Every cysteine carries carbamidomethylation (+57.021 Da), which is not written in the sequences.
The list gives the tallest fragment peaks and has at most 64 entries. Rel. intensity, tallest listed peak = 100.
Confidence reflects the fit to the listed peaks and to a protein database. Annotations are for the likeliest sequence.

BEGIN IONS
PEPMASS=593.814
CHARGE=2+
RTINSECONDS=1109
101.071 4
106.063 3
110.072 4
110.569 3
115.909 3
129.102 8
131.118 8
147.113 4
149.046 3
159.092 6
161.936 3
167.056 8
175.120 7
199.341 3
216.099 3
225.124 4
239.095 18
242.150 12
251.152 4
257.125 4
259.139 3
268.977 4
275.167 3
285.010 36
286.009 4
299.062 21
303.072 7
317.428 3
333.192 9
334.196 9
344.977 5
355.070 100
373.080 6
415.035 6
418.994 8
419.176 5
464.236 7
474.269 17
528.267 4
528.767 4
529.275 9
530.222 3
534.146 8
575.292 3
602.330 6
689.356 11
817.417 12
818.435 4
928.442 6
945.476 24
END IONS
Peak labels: 175.120 y(1), 474.269 y(4), 602.330 y(5), 689.356 y(6), 817.417 y(7), 945.476 y(8), 242.150 b(2), 259.139 y(2)-NH3, 928.442 y(8)-NH3, 464.236 y(8)-H2O(2+), 528.267 y(9)-H2O(2+), 528.767 y(9)-NH3(2+), 225.124 b(2)-NH3, 101.071 Imm-Q
Suggested sequence: LQQQSQPTTR
Confidence: 0.99
Bond coverage: 6 of 9
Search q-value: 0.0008
Source protein: Protein bassoon (BSN, Q9UPA5)
Residues: 3799-3808

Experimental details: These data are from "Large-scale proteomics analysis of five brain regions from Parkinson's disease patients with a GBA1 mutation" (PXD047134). Sample origin: Homo sapiens. The sample: material: brain tissue; clinical group: idiopathic Parkinson's disease. Enzyme: trypsin. Measured on Q Exactive HF (HCD).